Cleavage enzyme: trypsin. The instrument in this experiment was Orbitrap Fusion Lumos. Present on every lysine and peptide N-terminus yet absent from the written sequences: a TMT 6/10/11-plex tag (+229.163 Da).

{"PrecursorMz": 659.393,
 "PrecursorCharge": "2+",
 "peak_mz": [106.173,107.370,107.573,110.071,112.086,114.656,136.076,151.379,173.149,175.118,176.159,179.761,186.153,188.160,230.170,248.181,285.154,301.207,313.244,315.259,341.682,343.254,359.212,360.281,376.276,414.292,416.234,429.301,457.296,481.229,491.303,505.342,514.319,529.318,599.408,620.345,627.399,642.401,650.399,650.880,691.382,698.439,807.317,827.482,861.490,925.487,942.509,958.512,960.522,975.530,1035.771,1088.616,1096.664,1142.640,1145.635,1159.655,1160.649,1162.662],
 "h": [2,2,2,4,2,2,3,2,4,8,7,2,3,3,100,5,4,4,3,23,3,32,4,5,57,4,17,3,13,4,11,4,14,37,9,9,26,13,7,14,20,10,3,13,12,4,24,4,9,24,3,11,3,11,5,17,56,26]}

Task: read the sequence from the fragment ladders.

Precursor: m/z 659.393; charge: 2+; neutral mass: 1316.771 Da.

y series, reading in from the C-terminus, initial value water plus a proton (19.018):
y1 376.276: +357.258 = K(+229.16)
y2 491.303: +115.027 = D
y3 620.345: +129.042 = E
y4 691.382: +71.037 = A
y6 861.490: +170.108 = maybe A + V, or G + L/I; order not shown
y7 975.530: +114.040 = N
From the end of the y ladder to the whole peptide (MH+): 342.25 = L/I with the terminal +229.16

With a proton (1.007) as the starting point, the b ladder from the N-terminus reads:
b1 343.254: +342.247 = L/I with the terminal +229.16
b2 457.296: +114.042 = N
b3 514.319: +57.023 = G
b4 627.399: +113.080 = L/I
b5 698.439: +71.040 = A
b6 827.482: +129.043 = E
b7 942.509: +115.027 = D
Subtracting water and the last b ion from MH+: 357.26 = K(+229.16)

The assignment is LNGLAEDK, and calculation gives its mass as 1316.771 Da. These steps cannot tell L from I.

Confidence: 0.99
Labelled peaks: tag ion at 230.170 | internal-NGL at 285.154 | a1 at 315.259 | b1 at 343.254 | y1 at 376.276 | a2 at 429.301 | b2 at 457.296 | y2 at 491.303 | b3 at 514.319 | a4 at 599.408 | y3 at 620.345 | b4 at 627.399 | prec-NH3²⁺ at 650.880 | y4 at 691.382 | b5 at 698.439 | b6 at 827.482 | y6 at 861.490 | b7-NH3 at 925.487 | b7 at 942.509 | y7-NH3 at 958.512 | y7 at 975.530